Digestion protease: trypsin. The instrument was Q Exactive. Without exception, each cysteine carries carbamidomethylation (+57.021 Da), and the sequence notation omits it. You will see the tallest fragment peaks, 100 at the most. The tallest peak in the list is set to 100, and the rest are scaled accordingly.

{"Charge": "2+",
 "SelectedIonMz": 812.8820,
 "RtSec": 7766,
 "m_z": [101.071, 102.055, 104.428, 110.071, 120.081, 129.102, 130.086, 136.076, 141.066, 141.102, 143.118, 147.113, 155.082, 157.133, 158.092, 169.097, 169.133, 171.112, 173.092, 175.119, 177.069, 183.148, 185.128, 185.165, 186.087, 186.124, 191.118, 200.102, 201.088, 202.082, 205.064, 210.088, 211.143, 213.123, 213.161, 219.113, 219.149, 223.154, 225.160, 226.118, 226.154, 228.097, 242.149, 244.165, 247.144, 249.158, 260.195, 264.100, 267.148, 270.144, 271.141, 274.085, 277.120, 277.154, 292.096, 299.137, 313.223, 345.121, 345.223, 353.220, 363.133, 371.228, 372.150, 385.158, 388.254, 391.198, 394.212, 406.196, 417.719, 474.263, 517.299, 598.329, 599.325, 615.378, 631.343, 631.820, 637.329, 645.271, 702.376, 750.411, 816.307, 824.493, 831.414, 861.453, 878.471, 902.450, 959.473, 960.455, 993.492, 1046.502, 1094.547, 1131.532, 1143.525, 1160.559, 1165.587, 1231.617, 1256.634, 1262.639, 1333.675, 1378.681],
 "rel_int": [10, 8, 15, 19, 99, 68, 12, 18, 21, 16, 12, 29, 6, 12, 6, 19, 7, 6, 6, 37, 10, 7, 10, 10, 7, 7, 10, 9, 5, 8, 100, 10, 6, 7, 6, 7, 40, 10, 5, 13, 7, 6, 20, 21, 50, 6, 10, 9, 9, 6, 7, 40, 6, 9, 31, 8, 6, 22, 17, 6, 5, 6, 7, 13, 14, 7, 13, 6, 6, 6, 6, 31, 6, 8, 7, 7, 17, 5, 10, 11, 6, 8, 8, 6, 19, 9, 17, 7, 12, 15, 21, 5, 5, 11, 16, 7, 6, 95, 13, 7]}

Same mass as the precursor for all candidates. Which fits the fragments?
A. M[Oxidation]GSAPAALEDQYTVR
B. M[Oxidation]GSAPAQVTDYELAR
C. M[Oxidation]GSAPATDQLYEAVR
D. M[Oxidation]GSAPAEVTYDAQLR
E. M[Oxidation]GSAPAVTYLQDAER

Final answer: C, M[Oxidation]GSAPATDQLYEAVR. Looking at matched b and y ions, we get 9 for A, 9 for B, 15 for C, 9 for D and 9 for E.

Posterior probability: 99%
Assignments: 101.071 = imm(Q) | 102.055 = imm(E) | 136.076 = imm(Y) | 141.066 = b2-CH4SO | 158.092 = y1-NH3 | 175.119 = y1 | 177.069 = a2 | 205.064 = b2 | 228.097 = b3-CH4SO | 264.100 = a3 | 270.144 = internal-PAT | 274.085 = b3-H2O | 292.096 = b3 | 299.137 = b4-CH4SO | 345.121 = b4-H2O | 345.223 = y3 | 363.133 = b4 | 406.196 = internal-LYE | 474.263 = y4 | 631.820 = y11²⁺ | 637.329 = y5 | 750.411 = y6 | 861.453 = y7-NH3 | 878.471 = y7 | 993.492 = y8 | 1094.547 = y9 | 1165.587 = y10 | 1262.639 = y11 | 1333.675 = y12